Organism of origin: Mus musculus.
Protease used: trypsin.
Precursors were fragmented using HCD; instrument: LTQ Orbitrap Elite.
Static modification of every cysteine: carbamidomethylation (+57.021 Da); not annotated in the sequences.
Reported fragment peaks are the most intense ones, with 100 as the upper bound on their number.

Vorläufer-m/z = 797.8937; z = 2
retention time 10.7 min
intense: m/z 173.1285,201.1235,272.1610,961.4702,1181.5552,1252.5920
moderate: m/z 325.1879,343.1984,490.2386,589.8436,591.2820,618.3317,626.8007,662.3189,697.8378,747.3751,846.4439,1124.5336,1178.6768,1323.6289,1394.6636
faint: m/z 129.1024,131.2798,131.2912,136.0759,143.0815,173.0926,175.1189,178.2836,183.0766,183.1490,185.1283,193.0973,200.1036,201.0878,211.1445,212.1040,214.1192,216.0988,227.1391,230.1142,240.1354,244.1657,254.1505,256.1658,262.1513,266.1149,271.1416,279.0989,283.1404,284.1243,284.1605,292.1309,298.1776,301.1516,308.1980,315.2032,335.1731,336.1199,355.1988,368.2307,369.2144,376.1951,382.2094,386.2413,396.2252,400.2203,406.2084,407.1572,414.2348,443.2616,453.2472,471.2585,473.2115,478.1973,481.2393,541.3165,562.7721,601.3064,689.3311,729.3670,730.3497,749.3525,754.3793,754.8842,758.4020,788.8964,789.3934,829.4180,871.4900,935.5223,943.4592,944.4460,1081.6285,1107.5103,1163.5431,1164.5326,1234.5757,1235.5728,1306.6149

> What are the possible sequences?
SLAAAGYDVEKNNSR
P(correct): 99%

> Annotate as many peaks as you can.
- y1, 175.1189
- y2, 262.1513
- y3, 376.1951
- y4, 490.2386
- y5, 618.3317
- y6, 747.3751
- y7, 846.4439
- y8, 961.4702
- y8 2+, 481.2393
- y9, 1124.5336
- y9 2+, 562.7721
- y10, 1181.5552
- y10 2+, 591.2820
- y11, 1252.5920
- y11 2+, 626.8007
- y12, 1323.6289
- y12 2+, 662.3189
- y13, 1394.6636
- y13 2+, 697.8378
- y14 2+, 754.3793
- b2, 201.1235
- b3, 272.1610
- b4, 343.1984
- b5, 414.2348
- b6, 471.2585
- b8, 749.3525
- y4-NH3, 473.2115
- y5-NH3, 601.3064
- y6-H2O, 729.3670
- y6-NH3, 730.3497
- y7-NH3, 829.4180
- y8-H2O, 943.4592
- y8-NH3, 944.4460
- y9-NH3, 1107.5103
- y10-H2O, 1163.5431
- y10-NH3, 1164.5326
- y11-H2O, 1234.5757
- y11-NH3, 1235.5728
- y12-NH3, 1306.6149
- y13-NH3 2+, 689.3311
- b3-H2O, 254.1505
- b4-H2O, 325.1879
- b5-H2O, 396.2252
- b6-H2O, 453.2472
- a2, 173.1285
- a3, 244.1657
- a4, 315.2032
- a5, 386.2413
- a6, 443.2616
- precursor-H2O 2+, 788.8964
- AA internal, 143.0815
- LA internal, 185.1283
- AAG internal, 200.1036
- AAA internal, 214.1192
- LAA internal, 256.1658
- AAAG internal, 271.1416
- YD internal, 279.0989
- AGY internal, 292.1309
- GYD internal, 336.1199
- AGYD internal, 407.1572
- imm Y, 136.0759
- y14 2+ M+1, 754.8842
- precursor-H2O 2+ M+1, 789.3934
Apparently also in the isolation window: EATNPPIIQEEKPK, 2+, precursor 797.43. Ions: b2 201.0878, y6 758.4020, y7 871.4900, y9 1081.6285, y10 1178.6768